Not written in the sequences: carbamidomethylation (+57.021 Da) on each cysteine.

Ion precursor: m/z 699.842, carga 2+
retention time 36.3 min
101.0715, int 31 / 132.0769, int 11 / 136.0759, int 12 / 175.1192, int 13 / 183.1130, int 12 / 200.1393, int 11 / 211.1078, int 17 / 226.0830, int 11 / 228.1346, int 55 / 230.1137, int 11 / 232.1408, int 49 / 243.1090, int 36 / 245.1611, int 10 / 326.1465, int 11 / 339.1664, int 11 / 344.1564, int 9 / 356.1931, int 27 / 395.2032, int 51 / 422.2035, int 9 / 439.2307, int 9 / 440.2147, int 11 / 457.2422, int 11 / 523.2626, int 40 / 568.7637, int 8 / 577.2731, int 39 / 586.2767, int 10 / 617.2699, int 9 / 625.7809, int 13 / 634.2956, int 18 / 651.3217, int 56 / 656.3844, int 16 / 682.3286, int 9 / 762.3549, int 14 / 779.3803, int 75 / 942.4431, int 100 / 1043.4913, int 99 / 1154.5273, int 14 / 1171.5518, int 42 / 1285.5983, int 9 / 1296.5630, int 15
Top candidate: INQTYQQQYGR (confidence 0.99)
Monoisotopic mass: 1397.6688 Da
Share of listed intensity explained: 88%
Backbone bonds with an ion: 10 of 10
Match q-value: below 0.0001
Protein: Annexin A4 (Anxa4, P97429)
Residues the ladder does not order: none
Matched peaks: 101.07: Imm-Q; 136.08: Imm-Y; 175.12: y1; 200.14: a2; 211.11: b2-NH3; 228.13: b2; 230.11: internal QT; 232.14: y2; 243.11: internal NQ; 326.15: internal NQT-H2O; 339.17: b3-NH3; 344.16: internal NQT; 356.19: b3; 395.20: y3; 439.23: b4-H2O; 440.21: b4-NH3; 457.24: b4; 523.26: y4; 577.27: y9-H2O++; 586.28: y9++; 634.30: y5-NH3; 651.32: y5; 762.35: y6-NH3; 779.38: y6; 942.44: y7; 1043.49: y8; 1154.53: y9-NH3; 1171.55: y9; 1285.60: y10

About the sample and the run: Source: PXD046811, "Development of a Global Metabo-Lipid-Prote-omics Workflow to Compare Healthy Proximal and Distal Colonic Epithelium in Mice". Source organism: Mus musculus. The sample: genotype: wild type; health: healthy. Enzymatic digestion was performed using trypsin. Setup: Q Exactive HF-X, HCD.